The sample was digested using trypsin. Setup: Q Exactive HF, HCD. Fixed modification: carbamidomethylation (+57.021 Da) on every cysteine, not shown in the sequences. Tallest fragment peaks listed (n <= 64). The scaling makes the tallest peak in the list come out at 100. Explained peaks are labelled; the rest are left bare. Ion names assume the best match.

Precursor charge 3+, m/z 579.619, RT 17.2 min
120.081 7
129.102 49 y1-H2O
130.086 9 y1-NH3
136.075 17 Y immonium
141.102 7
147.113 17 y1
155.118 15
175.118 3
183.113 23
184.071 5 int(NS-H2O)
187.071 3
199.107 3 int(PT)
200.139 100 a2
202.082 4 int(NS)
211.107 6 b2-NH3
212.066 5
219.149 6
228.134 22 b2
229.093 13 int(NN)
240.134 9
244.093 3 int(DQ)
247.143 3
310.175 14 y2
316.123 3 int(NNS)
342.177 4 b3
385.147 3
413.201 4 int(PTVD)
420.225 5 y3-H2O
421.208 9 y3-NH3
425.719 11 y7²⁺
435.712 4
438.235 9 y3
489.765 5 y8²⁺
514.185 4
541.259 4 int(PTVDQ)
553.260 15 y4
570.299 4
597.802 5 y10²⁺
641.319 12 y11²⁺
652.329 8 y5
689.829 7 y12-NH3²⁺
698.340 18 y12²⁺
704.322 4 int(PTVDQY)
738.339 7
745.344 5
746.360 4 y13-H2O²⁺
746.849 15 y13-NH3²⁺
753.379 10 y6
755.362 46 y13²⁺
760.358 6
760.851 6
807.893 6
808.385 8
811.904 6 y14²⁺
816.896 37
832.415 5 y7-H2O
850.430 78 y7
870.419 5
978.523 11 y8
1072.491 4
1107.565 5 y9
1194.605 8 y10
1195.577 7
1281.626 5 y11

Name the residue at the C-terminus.
The residue is lysine (K).

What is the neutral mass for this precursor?
In daltons, 1735.835, from (m/z − 1.00728) × 3.

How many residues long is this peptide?
Its length is 15 residues.

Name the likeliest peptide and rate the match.
NLNNSSEKPTVDQYK
P(correct): 0.99
Next best: none in contention

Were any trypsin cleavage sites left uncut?
It has none.